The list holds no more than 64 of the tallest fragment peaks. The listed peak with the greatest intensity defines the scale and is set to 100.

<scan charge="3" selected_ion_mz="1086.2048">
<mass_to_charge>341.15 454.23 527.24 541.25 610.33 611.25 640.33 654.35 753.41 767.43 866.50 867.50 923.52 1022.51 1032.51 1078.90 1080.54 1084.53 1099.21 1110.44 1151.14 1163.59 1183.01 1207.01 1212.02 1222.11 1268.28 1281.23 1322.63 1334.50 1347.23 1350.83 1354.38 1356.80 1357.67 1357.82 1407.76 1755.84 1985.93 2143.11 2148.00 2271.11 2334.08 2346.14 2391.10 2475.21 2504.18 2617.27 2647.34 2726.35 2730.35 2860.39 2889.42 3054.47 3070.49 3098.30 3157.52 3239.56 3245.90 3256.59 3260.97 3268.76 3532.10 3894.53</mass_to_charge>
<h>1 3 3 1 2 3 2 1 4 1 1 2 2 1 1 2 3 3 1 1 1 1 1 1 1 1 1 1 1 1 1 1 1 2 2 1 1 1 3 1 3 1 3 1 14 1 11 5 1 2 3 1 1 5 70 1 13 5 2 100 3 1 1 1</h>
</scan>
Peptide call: VSPNELILGWYATGHDITEHSVLIHEYY (highly likely)
Mods: none
Theoretical neutral mass: 3255.5877 Da
Precursor error: +1.5 ppm
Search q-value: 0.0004
Source protein: Eukaryotic translation initiation factor 3 subunit F (Eif3f, Q9DCH4)
Species: Mus musculus
Cleavage: one end was not made by the enzyme
Residues the ladder does not order: P3-E5, Y11-G14, H15-I24, H25-Y28
Assigned peaks: internal PNE = 341.15 | internal PNEL = 454.23 | b5 = 527.24 | y4 = 611.25 | b6 = 640.33 | b7 = 753.41 | b8 = 866.50 | b9 = 923.52 | y14 = 1755.84 | y18 = 2148.00 | y19 = 2334.08 | y20 = 2391.10 | y21 = 2504.18 | y22 = 2617.27 | y23 = 2730.35 | y26 = 3070.49 | y27 = 3157.52 | prec = 3256.59

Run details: Species sampled: Mus musculus. Recorded for this sample: treatment: proximity-dependent biotinylation of Lima1 interactors; extract: anti-biotin antibody enrichment of biotinylated peptides. Protein cleavage by trypsin. Tandem mass spectra were obtained on timsTOF Pro. The peak lists were processed by MaxQuant, which moves fragments of known charge to their 1+ m/z.